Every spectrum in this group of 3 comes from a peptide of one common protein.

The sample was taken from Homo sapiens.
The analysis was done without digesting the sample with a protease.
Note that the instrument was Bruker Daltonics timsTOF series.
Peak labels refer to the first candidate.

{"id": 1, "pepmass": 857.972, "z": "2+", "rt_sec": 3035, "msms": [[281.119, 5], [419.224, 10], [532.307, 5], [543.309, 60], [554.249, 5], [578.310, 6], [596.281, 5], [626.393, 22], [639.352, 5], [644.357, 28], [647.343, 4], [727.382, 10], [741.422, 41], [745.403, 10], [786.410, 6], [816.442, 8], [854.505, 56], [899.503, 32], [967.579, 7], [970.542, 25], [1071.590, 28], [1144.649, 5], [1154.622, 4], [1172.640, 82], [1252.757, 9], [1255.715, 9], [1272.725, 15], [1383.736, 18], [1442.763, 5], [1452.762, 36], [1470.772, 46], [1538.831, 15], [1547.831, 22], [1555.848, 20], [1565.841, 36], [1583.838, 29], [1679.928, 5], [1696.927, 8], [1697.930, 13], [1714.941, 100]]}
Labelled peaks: 1714.941 -> precursor, 1172.640 -> b(11), 543.309 -> y(5), 1470.772 -> b(14), 1565.841 -> b(15)-H2O, 1452.762 -> b(14)-H2O, 899.503 -> b(8), 1583.838 -> b(15), 1071.590 -> b(10), 644.357 -> y(6), 970.542 -> b(9), 1555.848 -> a(15), 1383.736 -> b(13), 745.403 -> y(7), 816.442 -> y(8), 578.310 -> b(11)-NH3++, 639.352 -> b(6), 1144.649 -> a(11), 1442.763 -> a(14), 1154.622 -> b(11)-H2O
ID: APSNLRFLATTPNSLL
Probability correct: 99%

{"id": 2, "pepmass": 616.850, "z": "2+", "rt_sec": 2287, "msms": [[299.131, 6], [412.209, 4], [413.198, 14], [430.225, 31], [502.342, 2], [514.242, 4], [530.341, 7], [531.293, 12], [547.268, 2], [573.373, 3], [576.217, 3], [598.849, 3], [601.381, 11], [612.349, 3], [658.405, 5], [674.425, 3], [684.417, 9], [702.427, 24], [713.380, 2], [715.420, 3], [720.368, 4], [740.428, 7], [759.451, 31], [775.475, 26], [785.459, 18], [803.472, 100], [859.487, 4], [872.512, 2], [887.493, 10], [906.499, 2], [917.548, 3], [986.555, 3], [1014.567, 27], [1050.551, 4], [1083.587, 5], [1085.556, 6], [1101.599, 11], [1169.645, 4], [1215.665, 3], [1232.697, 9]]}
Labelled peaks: 803.472 -> b(7), 430.225 -> y(4), 1014.567 -> b(9), 775.475 -> a(7), 702.427 -> b(6), 785.459 -> b(7)-H2O, 413.198 -> y(4)-NH3, 601.381 -> b(5), 1101.599 -> b(10), 684.417 -> b(6)-H2O, 1232.697 -> precursor, 530.341 -> b(4), 299.131 -> PNS internal, 1083.587 -> b(10)-H2O, 514.242 -> y(5)-NH3, 674.425 -> a(6), 502.342 -> a(4)
ID: LRFLATTPNSL
Probability correct: 99%

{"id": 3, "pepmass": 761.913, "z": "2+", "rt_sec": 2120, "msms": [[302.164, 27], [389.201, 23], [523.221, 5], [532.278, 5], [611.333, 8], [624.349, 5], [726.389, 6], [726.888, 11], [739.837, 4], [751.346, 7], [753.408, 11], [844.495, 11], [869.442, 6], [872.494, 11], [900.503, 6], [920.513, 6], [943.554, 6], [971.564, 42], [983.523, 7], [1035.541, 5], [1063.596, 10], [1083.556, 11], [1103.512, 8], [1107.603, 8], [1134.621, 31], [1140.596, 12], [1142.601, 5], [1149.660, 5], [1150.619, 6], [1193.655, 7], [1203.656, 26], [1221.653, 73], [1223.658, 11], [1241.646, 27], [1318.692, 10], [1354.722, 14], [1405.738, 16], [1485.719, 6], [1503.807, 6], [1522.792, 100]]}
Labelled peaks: 1221.653 -> b(11), 971.564 -> b(9), 1134.621 -> b(10), 302.164 -> y(3), 1241.646 -> y(11), 1203.656 -> b(11)-H2O, 389.201 -> y(4), 1405.738 -> b(13), 1354.722 -> y(12), 1140.596 -> y(10), 753.408 -> precursor-NH3++, 844.495 -> a(8), 872.494 -> b(8), 1318.692 -> b(12), 611.333 -> b(11)++, 1193.655 -> a(11), 920.513 -> y(8), 726.389 -> y(13)++, 943.554 -> a(9), 532.278 -> PITGY internal
ID: APITGYRIVYSPSV
Probability correct: 99%

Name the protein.
Fibronectin (FN1, P02751).